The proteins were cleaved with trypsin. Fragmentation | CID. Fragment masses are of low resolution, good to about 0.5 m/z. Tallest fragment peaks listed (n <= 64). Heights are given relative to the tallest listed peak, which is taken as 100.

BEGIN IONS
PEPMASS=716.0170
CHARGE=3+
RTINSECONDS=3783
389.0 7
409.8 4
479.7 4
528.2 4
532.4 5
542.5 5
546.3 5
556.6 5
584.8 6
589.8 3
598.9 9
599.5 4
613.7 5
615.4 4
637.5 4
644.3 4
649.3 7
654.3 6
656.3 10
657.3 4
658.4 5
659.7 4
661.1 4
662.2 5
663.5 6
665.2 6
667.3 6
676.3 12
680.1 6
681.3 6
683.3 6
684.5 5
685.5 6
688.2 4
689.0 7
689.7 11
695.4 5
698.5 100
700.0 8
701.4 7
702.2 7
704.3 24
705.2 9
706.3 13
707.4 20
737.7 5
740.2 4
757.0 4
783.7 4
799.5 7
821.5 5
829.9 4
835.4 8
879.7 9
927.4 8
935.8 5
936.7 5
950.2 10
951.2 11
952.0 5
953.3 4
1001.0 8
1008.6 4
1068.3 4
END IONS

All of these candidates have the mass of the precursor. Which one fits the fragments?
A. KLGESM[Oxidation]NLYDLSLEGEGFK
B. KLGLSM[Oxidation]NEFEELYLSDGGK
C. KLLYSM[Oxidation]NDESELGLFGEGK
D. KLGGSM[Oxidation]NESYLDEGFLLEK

Option: D; peptide: KLGGSM[Oxidation]NESYLDEGFLLEK. The matched b and y ions number 6 for A, 2 for B, 4 for C and 15 for D.

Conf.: 0.99
Fragment ions:
mz,ion
598.9,b11 2+
613.7,y10 2+
649.3,y5
656.3,b12 2+
676.3,a7
704.3,b7
705.2,b7 13C
706.3,y6
835.4,y7
879.7,b16 2+
935.8,b17 2+
950.2,y8